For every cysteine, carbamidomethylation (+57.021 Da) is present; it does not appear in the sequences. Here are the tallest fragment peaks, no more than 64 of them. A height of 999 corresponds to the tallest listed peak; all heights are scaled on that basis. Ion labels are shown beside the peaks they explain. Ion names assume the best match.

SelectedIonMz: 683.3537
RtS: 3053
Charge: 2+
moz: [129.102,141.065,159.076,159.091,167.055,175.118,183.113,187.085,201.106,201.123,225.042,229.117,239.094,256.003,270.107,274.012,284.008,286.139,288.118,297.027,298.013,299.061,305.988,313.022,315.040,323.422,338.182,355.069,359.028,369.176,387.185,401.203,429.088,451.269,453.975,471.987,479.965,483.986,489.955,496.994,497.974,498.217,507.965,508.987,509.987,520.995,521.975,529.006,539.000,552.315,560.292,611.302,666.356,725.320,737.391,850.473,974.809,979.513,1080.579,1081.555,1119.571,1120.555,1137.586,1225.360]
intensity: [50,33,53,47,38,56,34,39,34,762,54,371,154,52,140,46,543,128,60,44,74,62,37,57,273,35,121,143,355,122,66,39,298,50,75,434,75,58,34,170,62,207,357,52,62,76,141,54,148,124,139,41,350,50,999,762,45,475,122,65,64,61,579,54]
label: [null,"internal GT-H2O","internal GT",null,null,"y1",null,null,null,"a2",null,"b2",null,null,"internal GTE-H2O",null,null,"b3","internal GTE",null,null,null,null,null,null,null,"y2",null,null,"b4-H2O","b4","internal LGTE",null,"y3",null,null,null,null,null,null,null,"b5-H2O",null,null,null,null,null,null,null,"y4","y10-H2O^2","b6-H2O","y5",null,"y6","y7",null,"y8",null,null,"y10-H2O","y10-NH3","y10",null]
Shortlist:
#1 DLGTEIANTLYR | 99%
Error: -0.5 ppm; Explained intensity: 56%; Bond coverage: 10 of 11; Organism: Homo sapiens; Neutral mass: 1364.693 Da; Order taken from the database: D1-L2

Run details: The sample was obtained from Homo sapiens. Which fragmentation method? HCD.